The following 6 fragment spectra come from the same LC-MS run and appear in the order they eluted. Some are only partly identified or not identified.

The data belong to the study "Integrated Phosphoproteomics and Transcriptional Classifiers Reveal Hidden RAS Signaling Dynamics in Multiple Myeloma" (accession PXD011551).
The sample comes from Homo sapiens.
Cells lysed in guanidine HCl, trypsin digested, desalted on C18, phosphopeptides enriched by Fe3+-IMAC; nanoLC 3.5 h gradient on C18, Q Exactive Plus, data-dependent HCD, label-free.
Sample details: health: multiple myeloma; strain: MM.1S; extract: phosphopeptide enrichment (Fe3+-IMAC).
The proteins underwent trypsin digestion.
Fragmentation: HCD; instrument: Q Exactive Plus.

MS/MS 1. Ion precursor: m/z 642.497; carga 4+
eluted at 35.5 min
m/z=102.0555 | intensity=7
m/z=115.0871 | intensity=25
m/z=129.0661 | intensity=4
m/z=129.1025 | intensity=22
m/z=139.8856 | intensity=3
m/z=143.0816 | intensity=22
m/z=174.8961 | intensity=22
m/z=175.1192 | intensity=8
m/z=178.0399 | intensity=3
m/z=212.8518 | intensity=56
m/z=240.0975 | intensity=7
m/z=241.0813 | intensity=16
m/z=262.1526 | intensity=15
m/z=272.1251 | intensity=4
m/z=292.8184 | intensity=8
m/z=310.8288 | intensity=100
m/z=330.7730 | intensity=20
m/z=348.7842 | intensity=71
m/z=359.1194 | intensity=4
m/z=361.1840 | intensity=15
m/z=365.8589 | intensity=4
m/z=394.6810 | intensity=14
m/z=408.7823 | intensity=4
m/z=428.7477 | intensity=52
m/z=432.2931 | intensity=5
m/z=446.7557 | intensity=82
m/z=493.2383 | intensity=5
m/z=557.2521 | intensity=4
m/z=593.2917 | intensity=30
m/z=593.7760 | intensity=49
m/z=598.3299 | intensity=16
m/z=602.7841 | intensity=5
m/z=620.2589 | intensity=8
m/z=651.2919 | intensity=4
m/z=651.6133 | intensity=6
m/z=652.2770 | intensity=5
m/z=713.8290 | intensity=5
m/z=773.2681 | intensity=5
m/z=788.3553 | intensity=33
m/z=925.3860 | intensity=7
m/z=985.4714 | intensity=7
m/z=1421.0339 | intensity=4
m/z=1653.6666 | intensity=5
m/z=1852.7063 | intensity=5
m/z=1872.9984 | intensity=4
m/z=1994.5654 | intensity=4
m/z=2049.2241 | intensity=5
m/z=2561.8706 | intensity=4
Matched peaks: 102.0555 = imm. E, 115.0871 = a2, 143.0816 = b2, 175.1192 = y1, 272.1251 = b3, 361.1840 = y3, 394.6810 = y8^2, 493.2383 = y10-H3PO4^2, 620.2589 = y6, 788.3553 = y8, 985.4714 = y10-H3PO4
Peptide call: AAEEQGDDQDS[Phospho]EKS[Phospho]KPAGSDGER picked at isotope +1
Confidence: 0.90
Other possibilities: none
Organism: Homo sapiens

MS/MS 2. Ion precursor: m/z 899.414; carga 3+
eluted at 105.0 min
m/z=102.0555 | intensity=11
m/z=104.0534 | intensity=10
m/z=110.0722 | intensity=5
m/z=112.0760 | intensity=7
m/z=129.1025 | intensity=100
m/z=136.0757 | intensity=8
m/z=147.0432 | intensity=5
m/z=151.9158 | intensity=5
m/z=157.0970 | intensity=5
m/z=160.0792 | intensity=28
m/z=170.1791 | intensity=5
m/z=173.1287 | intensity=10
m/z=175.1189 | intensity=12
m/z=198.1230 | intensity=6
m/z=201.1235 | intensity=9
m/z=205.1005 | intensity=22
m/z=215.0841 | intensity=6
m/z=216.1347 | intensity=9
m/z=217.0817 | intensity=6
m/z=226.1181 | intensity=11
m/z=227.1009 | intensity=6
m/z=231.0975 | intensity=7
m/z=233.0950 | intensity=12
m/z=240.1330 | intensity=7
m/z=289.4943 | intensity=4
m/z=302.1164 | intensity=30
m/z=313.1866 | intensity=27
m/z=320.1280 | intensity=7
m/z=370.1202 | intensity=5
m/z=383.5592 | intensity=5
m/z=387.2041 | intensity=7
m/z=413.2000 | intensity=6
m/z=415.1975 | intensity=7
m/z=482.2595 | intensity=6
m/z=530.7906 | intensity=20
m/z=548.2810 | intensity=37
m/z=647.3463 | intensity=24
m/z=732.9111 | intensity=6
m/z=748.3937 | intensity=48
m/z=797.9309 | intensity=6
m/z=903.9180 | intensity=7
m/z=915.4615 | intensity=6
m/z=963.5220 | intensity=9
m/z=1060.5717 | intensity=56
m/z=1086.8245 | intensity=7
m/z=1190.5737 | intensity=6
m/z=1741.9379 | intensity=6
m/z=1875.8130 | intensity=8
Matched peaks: 102.0555 = imm. E, 104.0534 = imm. M, 173.1287 = SL-CO internal, 175.1189 = y1, 198.1230 = SK-H2O internal, 201.1235 = SL internal, 205.1005 = a2, 215.0841 = b2-H2O, 216.1347 = SK internal, 217.0817 = DT internal, 227.1009 = EP internal, 231.0975 = ET internal, 233.0950 = b2, 302.1164 = b3-H2O, 313.1866 = PSK internal, 320.1280 = b3, 415.1975 = b4-H2O, 482.2595 = y9^2, 530.7906 = y10^2, 548.2810 = y5, 647.3463 = y6, 748.3937 = y7, 963.5220 = y9, 1060.5717 = y10
Peptide call: MTSLETKTS[Phospho]DTETEPSKTVSTANR picked at isotope +2
Confidence: 0.25
Other possibilities: MTSLETKTSDT[Phospho]ETEPSKTVSTANR picked at isotope +2 0.15; MTSLET[Phospho]KTSDTETEPSKTVSTANR picked at isotope +2 0.15; MTSLETKT[Phospho]SDTETEPSKTVSTANR picked at isotope +2 0.15
The fragments leave the site open.

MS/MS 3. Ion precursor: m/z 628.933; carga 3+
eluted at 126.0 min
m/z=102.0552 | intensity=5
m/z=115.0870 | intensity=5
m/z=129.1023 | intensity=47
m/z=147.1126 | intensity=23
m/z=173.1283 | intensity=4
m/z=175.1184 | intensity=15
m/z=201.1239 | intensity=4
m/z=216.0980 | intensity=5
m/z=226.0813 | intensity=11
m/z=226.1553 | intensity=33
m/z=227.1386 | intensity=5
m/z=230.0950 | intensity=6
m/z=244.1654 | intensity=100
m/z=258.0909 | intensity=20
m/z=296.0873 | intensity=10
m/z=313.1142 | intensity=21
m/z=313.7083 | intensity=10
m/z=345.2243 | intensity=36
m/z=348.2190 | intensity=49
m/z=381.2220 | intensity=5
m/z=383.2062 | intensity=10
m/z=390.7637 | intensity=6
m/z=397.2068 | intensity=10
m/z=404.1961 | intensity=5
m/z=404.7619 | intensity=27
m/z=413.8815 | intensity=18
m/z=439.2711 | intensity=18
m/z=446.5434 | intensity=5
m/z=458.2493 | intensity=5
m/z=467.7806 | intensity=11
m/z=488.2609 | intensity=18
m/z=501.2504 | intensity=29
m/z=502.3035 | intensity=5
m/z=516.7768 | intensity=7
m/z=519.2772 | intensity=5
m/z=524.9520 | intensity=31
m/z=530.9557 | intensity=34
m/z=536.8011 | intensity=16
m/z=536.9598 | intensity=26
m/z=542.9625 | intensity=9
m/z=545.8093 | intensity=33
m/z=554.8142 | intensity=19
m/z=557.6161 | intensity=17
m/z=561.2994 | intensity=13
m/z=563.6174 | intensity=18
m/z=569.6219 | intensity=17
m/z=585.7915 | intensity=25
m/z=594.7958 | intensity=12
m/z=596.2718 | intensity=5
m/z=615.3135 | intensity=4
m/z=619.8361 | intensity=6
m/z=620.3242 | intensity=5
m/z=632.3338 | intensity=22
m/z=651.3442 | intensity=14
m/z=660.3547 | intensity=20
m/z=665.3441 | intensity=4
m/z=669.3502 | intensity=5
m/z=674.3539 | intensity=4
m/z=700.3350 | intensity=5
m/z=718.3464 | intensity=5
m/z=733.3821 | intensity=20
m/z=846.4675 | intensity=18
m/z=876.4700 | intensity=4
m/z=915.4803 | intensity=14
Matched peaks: 129.1023 = y1-H2O, 147.1126 = y1, 173.1283 = a2, 201.1239 = b2, 226.1553 = y2-H2O, 227.1386 = y2-NH3, 244.1654 = y2, 313.7083 = b5^2, 348.2190 = b6-H3PO4^2, 397.2068 = b6^2, 404.1961 = y3, 404.7619 = b7-H3PO4^2, 488.2609 = b8-H3PO4^2, 501.2504 = y4, 596.2718 = precursor-H3PO4^3
Peptide call: LSLRRS[Phospho]LS[Phospho]GSS[Phospho]PC[Carbamidomethyl]PK
Confidence: 0.75
Other possibilities: LSLRRS[Phospho]LS[Phospho]GS[Phospho]SPC[Carbamidomethyl]PK 0.15
The fragments leave the site open.
Organism: Homo sapiens

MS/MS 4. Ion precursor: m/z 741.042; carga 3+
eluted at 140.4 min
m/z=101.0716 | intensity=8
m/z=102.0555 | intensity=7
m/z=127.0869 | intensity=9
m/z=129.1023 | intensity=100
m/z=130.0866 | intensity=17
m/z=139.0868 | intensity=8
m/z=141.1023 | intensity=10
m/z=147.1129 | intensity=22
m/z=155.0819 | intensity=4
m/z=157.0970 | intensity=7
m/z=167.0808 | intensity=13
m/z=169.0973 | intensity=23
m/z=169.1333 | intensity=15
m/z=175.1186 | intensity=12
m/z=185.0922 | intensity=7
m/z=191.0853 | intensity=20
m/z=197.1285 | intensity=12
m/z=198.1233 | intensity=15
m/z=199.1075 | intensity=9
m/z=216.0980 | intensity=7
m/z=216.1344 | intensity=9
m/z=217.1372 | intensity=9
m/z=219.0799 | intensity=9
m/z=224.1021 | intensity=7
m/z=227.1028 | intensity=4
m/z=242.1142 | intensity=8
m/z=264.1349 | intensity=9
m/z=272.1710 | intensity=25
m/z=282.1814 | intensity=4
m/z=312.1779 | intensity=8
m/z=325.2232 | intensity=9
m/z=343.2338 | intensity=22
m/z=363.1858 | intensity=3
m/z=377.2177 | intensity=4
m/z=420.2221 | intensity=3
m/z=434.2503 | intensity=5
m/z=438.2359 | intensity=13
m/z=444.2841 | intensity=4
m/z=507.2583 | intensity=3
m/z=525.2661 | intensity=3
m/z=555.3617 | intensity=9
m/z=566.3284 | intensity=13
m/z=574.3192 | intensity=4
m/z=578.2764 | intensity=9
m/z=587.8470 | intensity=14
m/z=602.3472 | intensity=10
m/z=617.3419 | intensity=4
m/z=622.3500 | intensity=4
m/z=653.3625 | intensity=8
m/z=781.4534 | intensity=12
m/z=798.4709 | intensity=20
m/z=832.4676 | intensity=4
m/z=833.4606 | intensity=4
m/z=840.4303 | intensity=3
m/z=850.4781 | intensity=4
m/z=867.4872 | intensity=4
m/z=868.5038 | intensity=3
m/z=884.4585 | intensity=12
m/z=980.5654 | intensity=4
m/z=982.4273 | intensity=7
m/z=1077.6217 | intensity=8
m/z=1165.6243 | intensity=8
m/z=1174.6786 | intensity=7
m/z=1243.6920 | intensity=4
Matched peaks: 129.1023 = y1-H2O, 130.0866 = y1-NH3, 147.1129 = y1, 157.0970 = b3^2, 198.1233 = b2-H2O, 199.1075 = b2-NH3, 216.1344 = b2, 224.1021 = PSG-H2O internal, 242.1142 = PSG internal, 325.2232 = y3-H2O, 343.2338 = y3, 434.2503 = y9-H3PO4^2, 438.2359 = PSGPV internal, 444.2841 = y4, 566.3284 = PSGPVK internal, 587.8470 = y12-H3PO4^2, 602.3472 = y6, 653.3625 = b7, 781.4534 = b8, 798.4709 = y8, 850.4781 = b9-H3PO4, 867.4872 = y9-H3PO4, 1077.6217 = y11-H3PO4, 1174.6786 = y12-H3PO4
Peptide call: KSPSGPVKS[Phospho]PPLS[Phospho]PVGTTPVK picked at isotope +1
Confidence: 0.98
Other possibilities: none
Organism: Homo sapiens

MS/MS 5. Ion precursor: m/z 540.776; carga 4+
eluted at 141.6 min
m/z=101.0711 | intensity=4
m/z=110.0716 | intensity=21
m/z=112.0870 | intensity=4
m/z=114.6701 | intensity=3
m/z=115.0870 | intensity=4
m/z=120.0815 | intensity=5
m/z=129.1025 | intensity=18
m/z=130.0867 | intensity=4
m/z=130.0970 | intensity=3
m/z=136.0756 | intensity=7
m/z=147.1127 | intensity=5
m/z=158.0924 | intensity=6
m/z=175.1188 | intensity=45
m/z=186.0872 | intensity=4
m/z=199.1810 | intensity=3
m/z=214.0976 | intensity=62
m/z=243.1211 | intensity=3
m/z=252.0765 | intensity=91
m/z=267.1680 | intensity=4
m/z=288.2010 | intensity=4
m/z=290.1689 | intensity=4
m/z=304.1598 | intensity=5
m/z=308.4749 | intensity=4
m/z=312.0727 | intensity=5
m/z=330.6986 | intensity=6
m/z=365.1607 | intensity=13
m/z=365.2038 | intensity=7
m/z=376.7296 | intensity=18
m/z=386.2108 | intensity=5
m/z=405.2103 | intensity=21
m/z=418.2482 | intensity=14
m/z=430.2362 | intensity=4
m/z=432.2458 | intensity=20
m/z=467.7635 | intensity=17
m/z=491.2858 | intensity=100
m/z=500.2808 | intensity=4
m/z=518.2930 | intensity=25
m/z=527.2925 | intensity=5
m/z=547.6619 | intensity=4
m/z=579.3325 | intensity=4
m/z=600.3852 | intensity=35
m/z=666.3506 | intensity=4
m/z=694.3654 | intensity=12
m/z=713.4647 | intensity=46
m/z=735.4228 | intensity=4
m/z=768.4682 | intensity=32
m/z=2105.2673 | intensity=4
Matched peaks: 101.0711 = imm. Q, 110.0716 = imm. H, 112.0870 = imm. R-NH3, 158.0924 = y1-NH3, 175.1188 = y1, 186.0872 = AGG internal, 290.1689 = b5^2, 304.1598 = y2, 330.6986 = b6-H2O^2, 365.2038 = b3, 405.2103 = y3, 432.2458 = b8^2, 467.7635 = b9^2, 500.2808 = y4-H2O, 518.2930 = y4, 579.3325 = b5, 735.4228 = b7
Peptide call: RAHLTVGQAAAGGS[Phospho]GNLLTER picked at isotope +1
Confidence: 0.90
Other possibilities: none
Organism: Homo sapiens

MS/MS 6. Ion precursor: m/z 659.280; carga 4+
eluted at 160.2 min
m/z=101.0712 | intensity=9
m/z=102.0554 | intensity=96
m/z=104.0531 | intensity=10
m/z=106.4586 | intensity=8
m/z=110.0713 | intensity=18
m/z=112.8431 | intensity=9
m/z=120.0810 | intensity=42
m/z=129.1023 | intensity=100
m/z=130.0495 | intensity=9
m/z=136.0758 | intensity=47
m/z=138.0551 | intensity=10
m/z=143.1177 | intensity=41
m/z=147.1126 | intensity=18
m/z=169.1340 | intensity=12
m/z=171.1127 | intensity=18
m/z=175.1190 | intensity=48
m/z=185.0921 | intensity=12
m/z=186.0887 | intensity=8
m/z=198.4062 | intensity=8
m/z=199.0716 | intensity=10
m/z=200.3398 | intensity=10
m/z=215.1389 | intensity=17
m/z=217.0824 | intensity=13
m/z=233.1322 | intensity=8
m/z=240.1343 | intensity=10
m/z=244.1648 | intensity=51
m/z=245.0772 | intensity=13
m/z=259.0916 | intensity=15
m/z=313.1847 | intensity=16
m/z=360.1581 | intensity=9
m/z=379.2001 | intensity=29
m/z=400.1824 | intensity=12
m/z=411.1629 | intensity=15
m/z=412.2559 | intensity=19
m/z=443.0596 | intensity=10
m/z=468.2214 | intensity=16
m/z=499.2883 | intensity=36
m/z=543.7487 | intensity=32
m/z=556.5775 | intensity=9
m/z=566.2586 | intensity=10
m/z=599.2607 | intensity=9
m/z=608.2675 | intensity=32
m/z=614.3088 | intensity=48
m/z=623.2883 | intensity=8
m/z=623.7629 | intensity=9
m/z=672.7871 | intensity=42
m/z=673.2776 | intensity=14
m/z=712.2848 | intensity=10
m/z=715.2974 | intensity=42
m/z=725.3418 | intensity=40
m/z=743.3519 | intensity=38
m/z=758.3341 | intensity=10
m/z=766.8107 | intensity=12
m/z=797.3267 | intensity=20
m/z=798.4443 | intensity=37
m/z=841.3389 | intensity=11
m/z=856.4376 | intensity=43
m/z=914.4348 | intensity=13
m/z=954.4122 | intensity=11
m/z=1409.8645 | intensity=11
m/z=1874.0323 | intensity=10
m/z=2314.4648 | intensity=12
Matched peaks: 102.0554 = imm. E, 104.0531 = imm. M, 110.0713 = imm. H, 120.0810 = imm. F, 129.1023 = y1-H2O, 143.1177 = GL-CO internal, 147.1126 = y1, 171.1127 = GL internal, 199.0716 = ES-H2O internal, 217.0824 = ES internal, 244.1648 = y2, 245.0772 = DE internal, 259.0916 = EE internal, 313.1847 = y3-H3PO4, 411.1629 = y3, 412.2559 = y4-H3PO4, 468.2214 = b4, 499.2883 = y5-H3PO4, 543.7487 = b10^2, 599.2607 = b11-H2O^2, 608.2675 = b11^2, 614.3088 = y6-H3PO4, 672.7871 = b12^2, 712.2848 = y6, 743.3519 = y7-H3PO4, 797.3267 = b21^3, 841.3389 = y7, 856.4376 = y8-H3PO4, 914.4348 = b8, 954.4122 = y8
Peptide call: SKDHFGLEGDEESTM[Oxidation]LEDSVS[Phospho]PK picked at isotope +1
Confidence: 0.99
Other possibilities: none
Organism: Homo sapiens